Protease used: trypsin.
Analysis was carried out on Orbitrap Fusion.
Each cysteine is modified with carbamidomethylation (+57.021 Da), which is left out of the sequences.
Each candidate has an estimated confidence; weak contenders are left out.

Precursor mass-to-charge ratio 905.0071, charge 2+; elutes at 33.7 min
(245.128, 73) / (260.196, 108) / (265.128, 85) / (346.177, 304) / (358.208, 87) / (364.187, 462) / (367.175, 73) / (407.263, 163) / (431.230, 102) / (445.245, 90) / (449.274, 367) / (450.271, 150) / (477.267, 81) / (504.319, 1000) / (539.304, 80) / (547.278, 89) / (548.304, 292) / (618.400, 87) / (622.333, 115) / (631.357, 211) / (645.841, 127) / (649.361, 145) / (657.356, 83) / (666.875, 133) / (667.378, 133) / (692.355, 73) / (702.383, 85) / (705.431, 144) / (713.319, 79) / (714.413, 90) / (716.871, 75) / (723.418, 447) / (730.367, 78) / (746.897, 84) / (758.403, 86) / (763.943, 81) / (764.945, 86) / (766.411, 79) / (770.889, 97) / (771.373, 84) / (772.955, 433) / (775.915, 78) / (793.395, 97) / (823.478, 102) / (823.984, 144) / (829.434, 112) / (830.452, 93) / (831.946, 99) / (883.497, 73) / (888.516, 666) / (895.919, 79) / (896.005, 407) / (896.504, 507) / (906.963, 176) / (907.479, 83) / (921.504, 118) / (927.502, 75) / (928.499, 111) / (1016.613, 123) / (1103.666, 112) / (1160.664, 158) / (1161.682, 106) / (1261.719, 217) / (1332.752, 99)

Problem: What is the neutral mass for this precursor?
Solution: 1808.000 Da, calculated as (m/z − 1.00728) × 2.

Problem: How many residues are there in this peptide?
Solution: The peptide is 17 residues long.

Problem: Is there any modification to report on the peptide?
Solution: None.

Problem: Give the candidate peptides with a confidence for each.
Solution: YTVIATGSKPSSLPFIK 99%

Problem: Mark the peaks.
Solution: 245.128 int PF; 260.196 y2; 346.177 b3-18; 364.187 b3; 407.263 y3; 445.245 int SLPF; 449.274 a4; 477.267 b4; 504.319 y4; 548.304 b5; 631.357 y12^2+; 649.361 b6; 666.875 y13^2+; 667.378 y13^2+ iso1; 714.413 y14-18^2+; 723.418 y14^2+; 763.943 y15-18^2+; 766.411 b15-18^2+; 772.955 y15^2+; 793.395 b8; 823.478 y16^2+; 823.984 y16^2+ iso1; 831.946 b16^2+; 888.516 y8; 896.005 precursor-18^2+; 896.504 precursor-17^2+; 921.504 b9; 1016.613 y9; 1103.666 y10; 1160.664 y11; 1261.719 y12; 1332.752 y13

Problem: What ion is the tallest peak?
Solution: The peak at m/z 504.319 is assigned to y4, which represents the last 4 residues (PFIK), charge 1+.

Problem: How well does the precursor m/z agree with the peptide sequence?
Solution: From the calculated m/z, 905.0115, an error of -4.8 ppm follows.